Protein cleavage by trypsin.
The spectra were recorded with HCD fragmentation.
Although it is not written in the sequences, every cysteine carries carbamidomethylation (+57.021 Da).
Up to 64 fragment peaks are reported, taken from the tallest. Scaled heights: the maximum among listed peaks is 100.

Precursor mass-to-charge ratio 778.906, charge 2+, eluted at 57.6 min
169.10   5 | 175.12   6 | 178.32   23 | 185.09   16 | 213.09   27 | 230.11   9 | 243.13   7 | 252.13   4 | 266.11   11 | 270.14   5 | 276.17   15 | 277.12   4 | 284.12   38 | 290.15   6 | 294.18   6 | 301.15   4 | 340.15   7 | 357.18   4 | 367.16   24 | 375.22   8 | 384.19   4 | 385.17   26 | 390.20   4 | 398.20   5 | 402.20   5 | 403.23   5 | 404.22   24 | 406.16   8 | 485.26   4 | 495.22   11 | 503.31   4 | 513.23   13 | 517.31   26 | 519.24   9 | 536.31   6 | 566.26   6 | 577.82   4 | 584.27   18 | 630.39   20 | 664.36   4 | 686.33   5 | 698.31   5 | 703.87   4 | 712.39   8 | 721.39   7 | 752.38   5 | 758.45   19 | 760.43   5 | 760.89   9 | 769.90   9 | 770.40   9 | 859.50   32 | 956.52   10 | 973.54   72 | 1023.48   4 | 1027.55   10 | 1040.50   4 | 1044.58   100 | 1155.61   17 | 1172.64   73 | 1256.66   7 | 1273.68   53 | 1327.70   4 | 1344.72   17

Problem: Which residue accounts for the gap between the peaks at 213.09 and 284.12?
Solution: The spacing comes out at 71.03. That corresponds to alanine (A), residue mass 71.04.

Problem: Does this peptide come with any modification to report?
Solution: No modifications to list.

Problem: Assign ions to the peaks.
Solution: 175.12 [y1 +R], 276.17 [y2 +T], 404.22 [y3 +Q], 517.31 [y4 +L], 630.39 [y5 +L], 758.45 [y6 +Q], 859.50 [y7 +T], 973.54 [y8 +N], 1044.58 [y9 +A], 1172.64 [y10 +Q], 1273.68 [y11 +T], 1344.72 [y12 +A], 721.39 [y13++ +P], 213.09 [b2 +DP], 284.12 [b3 +A], 385.17 [b4 +T], 513.23 [b5 +Q], 584.27 [b6 +A], 698.31 [b7 +N], 1040.50 [b10 +TQL], 956.52 [y8-NH3], 1027.55 [y9-NH3], 1155.61 [y10-NH3], 577.82 [y10-H2O++], 1256.66 [y11-NH3], 1327.70 [y12-NH3], 712.39 [y13-H2O++], 266.11 [b3-H2O], 367.16 [b4-H2O], 495.22 [b5-H2O], 566.26 [b6-H2O], 1023.48 [b10-NH3], 185.09 [a2], 357.18 [a4], 769.90 [precursor-H2O++], 770.40 [precursor-NH3++], 169.10 [internal-PA], 230.11 [internal-TQ], 252.13 [internal-PAT-H2O], 270.14 [internal-PAT], 301.15 [internal-ATQ], 398.20 [internal-PATQ]

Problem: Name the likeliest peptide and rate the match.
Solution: DPATQANTQLLQTR
Match probability: 99%